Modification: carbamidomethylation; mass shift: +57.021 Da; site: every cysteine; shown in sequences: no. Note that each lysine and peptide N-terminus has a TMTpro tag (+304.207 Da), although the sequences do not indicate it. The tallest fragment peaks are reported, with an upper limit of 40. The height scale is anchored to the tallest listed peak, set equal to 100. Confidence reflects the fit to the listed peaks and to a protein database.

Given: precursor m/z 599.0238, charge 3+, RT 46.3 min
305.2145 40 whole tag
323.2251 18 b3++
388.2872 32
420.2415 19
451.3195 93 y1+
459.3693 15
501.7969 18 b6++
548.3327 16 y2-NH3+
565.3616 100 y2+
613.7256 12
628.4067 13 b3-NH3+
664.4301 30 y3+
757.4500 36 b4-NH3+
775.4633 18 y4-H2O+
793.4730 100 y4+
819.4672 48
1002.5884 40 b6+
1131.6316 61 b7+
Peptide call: LRAELDEVNK
Reliability: 0.99
Runners-up: nothing close
PTMs: only the fixed ones | Molecular formula: C66[13C]14H137N17[15N]4O24 | Monoisotopic mass: 1794.0496 Da | Explained intensity: 82% | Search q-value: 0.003 | Organism: Homo sapiens

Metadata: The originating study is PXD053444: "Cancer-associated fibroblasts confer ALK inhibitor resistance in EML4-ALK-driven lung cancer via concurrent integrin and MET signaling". The origin of the sample is Homo sapiens. Digestion of the proteins employed trypsin. The instrument was Q Exactive.